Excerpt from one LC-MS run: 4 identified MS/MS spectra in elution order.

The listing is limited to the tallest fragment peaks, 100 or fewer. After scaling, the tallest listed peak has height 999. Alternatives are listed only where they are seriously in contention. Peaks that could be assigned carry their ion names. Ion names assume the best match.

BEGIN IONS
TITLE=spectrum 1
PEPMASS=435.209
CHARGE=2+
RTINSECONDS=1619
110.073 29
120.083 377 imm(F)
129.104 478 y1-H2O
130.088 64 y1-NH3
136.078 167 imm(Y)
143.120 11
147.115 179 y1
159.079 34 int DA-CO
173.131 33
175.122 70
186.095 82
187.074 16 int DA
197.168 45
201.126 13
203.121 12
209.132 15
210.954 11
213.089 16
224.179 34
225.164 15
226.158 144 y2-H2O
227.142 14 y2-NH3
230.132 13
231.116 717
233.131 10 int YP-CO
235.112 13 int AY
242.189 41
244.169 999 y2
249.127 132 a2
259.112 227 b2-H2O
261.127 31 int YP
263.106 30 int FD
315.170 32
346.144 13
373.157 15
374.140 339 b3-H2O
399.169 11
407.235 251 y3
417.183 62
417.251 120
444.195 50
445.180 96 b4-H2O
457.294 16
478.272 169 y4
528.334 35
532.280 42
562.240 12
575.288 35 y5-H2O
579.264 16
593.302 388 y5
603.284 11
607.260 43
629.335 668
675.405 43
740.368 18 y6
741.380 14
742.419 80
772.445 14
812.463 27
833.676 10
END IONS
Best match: Q[Deamidated]FDAYPK
Confidence in the match: 0.90
Also possible: QFDAYPK selected as M+1 0.05
Monoisotopic mass: 868.3967 Da

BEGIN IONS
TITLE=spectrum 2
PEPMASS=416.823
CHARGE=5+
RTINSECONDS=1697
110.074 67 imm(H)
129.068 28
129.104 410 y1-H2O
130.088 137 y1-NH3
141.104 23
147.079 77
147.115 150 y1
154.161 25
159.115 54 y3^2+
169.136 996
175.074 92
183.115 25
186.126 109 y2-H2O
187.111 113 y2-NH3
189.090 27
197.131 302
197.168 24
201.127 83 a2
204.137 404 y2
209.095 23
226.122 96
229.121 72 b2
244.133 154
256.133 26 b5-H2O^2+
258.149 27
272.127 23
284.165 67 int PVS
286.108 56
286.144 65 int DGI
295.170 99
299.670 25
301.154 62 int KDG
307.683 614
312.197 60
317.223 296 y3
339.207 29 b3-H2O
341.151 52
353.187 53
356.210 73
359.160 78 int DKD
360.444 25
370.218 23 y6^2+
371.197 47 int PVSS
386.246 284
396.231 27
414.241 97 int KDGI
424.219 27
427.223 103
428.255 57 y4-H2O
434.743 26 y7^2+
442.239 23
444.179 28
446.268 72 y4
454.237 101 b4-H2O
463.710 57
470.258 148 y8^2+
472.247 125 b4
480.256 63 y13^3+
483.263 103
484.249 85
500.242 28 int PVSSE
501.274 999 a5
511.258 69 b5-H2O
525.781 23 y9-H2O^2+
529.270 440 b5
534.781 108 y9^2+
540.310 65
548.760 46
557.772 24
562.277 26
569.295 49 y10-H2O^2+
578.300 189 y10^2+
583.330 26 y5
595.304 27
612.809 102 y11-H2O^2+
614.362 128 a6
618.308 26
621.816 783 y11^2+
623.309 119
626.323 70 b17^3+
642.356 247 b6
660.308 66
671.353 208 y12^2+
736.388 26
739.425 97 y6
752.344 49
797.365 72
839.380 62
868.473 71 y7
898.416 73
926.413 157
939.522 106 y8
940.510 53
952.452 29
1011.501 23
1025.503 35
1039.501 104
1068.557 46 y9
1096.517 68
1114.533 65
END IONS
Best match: LDKDGIPVSSEAERHELGK
Confidence in the match: 0.99
Also possible: none
Monoisotopic mass: 2079.0596 Da

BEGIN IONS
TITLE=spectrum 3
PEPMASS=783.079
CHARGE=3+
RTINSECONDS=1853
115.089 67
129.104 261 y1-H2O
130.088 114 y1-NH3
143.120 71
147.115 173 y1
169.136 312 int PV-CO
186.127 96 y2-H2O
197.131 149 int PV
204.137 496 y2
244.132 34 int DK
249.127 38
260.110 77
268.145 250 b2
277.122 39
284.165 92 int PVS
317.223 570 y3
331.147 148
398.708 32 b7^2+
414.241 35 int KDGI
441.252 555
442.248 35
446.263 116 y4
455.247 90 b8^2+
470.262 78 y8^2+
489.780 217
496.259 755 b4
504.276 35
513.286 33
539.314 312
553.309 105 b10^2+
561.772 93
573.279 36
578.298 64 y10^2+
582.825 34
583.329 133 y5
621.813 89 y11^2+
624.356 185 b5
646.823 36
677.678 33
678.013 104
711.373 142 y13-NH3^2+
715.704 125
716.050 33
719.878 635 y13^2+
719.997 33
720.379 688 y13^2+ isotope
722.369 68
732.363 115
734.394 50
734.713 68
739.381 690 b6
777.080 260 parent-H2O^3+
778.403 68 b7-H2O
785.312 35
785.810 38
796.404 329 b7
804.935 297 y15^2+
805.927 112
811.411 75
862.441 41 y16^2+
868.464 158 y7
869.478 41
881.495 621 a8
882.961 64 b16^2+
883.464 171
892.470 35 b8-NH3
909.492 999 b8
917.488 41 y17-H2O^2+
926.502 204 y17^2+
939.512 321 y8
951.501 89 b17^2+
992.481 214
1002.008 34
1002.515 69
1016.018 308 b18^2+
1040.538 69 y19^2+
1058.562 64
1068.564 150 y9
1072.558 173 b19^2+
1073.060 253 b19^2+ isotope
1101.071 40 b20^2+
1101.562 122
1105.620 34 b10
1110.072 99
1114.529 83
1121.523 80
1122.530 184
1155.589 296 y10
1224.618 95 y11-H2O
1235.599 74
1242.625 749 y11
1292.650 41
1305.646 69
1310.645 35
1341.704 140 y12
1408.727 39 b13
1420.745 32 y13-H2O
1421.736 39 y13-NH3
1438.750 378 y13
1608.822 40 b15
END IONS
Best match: [Gln->pyro-Glu]-QRLDKDGIPVSSEAERHELGK
Confidence in the match: 0.99
Also possible: none
Monoisotopic mass: 2346.1928 Da

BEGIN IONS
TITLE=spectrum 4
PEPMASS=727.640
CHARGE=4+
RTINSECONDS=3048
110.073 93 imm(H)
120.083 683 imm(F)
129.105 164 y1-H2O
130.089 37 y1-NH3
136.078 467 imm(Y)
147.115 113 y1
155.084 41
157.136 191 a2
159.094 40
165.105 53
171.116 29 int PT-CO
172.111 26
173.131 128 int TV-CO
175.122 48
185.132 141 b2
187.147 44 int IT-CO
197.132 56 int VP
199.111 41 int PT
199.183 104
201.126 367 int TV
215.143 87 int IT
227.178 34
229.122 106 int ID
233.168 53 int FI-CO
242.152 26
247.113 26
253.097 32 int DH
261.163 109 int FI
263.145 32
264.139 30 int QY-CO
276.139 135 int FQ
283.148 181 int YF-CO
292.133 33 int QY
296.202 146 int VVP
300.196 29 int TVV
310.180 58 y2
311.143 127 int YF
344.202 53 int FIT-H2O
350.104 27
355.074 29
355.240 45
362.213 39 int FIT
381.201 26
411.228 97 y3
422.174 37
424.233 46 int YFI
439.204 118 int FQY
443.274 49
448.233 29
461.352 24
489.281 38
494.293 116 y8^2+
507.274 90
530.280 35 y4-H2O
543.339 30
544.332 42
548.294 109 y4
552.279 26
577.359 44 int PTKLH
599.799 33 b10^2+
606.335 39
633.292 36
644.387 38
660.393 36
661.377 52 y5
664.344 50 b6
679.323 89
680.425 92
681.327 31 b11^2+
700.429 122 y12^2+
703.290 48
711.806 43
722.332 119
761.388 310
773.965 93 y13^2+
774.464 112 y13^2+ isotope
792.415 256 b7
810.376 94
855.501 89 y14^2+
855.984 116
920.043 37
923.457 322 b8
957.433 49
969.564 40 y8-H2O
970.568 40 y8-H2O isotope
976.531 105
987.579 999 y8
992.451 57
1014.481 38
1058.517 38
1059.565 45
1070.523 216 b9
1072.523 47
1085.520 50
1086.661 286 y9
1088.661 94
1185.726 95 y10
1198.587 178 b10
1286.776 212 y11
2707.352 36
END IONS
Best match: IAIDHNQMFQYFITVVPTKLHTYK
Confidence in the match: 0.99
Also possible: none
Monoisotopic mass: 2906.5153 Da

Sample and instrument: This sample is of Homo sapiens origin. The protease used was trypsin. Fragmentation used: HCD.